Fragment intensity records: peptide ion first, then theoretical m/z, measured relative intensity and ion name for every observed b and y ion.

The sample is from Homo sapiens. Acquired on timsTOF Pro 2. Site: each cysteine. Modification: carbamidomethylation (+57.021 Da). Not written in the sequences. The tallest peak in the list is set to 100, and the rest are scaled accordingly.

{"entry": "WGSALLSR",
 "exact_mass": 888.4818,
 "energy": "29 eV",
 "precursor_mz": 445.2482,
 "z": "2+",
 "Mz": [244.108, 262.151, 375.235, 402.177, 488.319, 559.356, 646.388, 703.410],
 "abundance": [39, 34, 50, 11, 46, 62, 59, 100],
 "annotation": ["b2", "y2", "y3", "b4", "y4", "y5", "y6", "y7"]}

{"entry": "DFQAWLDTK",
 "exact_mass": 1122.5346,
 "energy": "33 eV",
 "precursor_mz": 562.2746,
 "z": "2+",
 "Mz": [263.103, 363.187, 391.161, 462.198, 476.271, 662.351, 733.388, 761.362, 861.446],
 "abundance": [51, 100, 54, 37, 63, 62, 75, 53, 41],
 "annotation": ["b2", "y3", "b3", "b4", "y4", "y5", "y6", "b6", "y7"]}

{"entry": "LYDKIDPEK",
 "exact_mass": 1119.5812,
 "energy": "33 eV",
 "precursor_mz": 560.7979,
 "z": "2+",
 "Mz": [373.208, 392.182, 488.235, 520.277, 601.319, 633.361, 729.414, 748.388, 844.441, 845.440, 974.483, 1007.504],
 "abundance": [100, 36, 41, 27, 43, 28, 23, 34, 86, 84, 6, 78],
 "annotation": ["y3", "b3", "y4", "b4", "y5", "b5", "y6", "b6", "y7", "b7", "b8", "y8"]}

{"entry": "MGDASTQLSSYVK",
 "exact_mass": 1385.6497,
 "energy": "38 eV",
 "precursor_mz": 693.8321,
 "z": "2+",
 "Mz": [409.245, 583.309, 696.393, 824.451, 925.499, 978.420, 1012.531, 1255.616],
 "abundance": [23, 38, 41, 46, 35, 22, 100, 18],
 "annotation": ["y3", "y5", "y6", "y7", "y8", "b10", "y9", "y12"]}

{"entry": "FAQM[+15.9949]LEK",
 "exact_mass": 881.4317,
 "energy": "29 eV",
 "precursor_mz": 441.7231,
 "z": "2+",
 "Mz": [219.113, 276.155, 347.171, 389.239, 494.207, 536.275, 607.291, 664.333, 735.371],
 "abundance": [36, 91, 22, 24, 41, 16, 39, 41, 100],
 "annotation": ["b2", "y2", "b3", "y3", "b4", "y4", "b5", "y5", "y6"]}

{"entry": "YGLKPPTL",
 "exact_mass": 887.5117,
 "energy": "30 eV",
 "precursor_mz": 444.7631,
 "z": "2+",
 "Mz": [221.092, 233.150, 330.202, 334.176, 427.255, 462.271, 555.350, 559.324, 656.377, 668.434, 725.456, 757.424],
 "abundance": [39, 48, 98, 35, 100, 38, 29, 34, 22, 37, 29, 71],
 "annotation": ["b2", "y2", "y3", "b3", "y4", "b4", "y5", "b5", "b6", "y6", "y7", "b7"]}

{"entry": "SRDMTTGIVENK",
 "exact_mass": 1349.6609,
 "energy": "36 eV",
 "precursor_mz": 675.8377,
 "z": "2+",
 "Mz": [390.198, 489.267, 692.303, 749.325, 861.468, 862.409, 961.477, 992.508, 1090.520, 1204.563],
 "abundance": [67, 56, 85, 100, 27, 12, 63, 15, 88, 32],
 "annotation": ["y3", "y4", "b6", "b7", "y8", "b8", "b9", "y9", "b10", "b11"]}

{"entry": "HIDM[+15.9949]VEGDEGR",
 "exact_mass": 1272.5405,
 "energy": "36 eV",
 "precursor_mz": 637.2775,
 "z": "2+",
 "Mz": [361.183, 533.231, 662.274, 908.378, 1023.405, 1042.415, 1136.489],
 "abundance": [88, 61, 19, 30, 38, 100, 59],
 "annotation": ["y3", "y5", "y6", "y8", "y9", "b9", "y10"]}

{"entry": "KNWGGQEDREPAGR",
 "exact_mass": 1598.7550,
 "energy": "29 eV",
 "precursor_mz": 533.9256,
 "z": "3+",
 "Mz": [343.191, 400.230, 400.704, 429.224, 529.255, 557.765, 586.276, 671.326, 679.316, 685.374, 713.329, 736.337, 800.401, 915.396, 1171.545],
 "abundance": [100, 73, 68, 43, 87, 72, 78, 52, 81, 62, 64, 92, 56, 79, 36],
 "annotation": ["y6(2+)", "y4", "y7(2+)", "b3", "y9(2+)", "y10(2+)", "y11(2+)", "b6", "y12(2+)", "y6", "b13(2+)", "y13(2+)", "y7", "b8", "y11"]}